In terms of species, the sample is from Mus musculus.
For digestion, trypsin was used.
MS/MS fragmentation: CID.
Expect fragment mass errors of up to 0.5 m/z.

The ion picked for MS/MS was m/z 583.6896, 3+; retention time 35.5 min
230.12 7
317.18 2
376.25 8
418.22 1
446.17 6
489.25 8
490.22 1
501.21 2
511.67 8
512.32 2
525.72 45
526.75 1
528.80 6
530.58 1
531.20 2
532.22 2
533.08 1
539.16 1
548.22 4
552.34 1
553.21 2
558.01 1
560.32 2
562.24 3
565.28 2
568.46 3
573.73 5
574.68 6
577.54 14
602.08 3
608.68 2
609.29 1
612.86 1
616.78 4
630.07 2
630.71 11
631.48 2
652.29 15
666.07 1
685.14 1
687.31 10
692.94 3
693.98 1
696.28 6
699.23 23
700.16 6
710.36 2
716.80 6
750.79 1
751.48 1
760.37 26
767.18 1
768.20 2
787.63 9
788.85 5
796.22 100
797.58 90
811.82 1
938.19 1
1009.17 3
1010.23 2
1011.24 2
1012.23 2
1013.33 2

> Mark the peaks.
m/z 376.25: y1
m/z 489.25: y2
m/z 699.23: y4
m/z 528.80: y5 2+
m/z 652.29: y7 2+
m/z 716.80: y8 2+
m/z 446.17: b2
m/z 525.72: b5 2+
m/z 630.71: b7 2+
m/z 687.31: b8 2+
m/z 565.28: b6-H2O 2+
m/z 577.54: p-H2O 3+
m/z 490.22: y2 isotope
m/z 700.16: y4 isotope

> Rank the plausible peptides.
(tmt)-SESC(cam)K(tmt)PILK(tmt) (confidence 0.99)

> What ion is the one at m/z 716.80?
The ion at m/z 716.80 is y8 2+, corresponding to the last 8 residues (ESCKPILK), charge 2+.

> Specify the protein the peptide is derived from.
Syntaxin-binding protein 5-like (Stxbp5l, Q5DQR4), residues 301 to 309.

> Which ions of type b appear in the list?
b2, b5, b7 and b8.